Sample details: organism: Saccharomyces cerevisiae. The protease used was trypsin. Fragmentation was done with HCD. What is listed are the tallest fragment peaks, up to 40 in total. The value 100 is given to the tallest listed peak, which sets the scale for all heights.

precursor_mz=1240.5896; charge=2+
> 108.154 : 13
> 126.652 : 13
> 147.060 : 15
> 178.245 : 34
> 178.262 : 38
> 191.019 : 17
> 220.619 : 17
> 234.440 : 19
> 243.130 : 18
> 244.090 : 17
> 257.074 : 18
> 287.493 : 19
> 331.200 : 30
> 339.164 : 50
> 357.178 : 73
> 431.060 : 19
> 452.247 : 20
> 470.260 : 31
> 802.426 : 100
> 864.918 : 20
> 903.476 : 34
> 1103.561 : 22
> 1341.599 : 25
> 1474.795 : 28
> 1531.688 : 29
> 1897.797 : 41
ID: ELNLIDFDDDTTANTPSVTSPSK (0.90)
Elemental formula: C105H166N26O43 | Matched intensity: 52% | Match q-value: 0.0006 | Observed mass: 2479.165 Da | Order not fixed by the main ion series: E1-L2, D6-N14, P16-S20, P21-K23
Explained peaks: 802.426 = y8; 357.178 = b3; 339.164 = b3-H2O; 1897.797 = y18; 903.476 = y9; 470.260 = b4; 331.200 = y3; 452.247 = b4-H2O; 243.130 = b2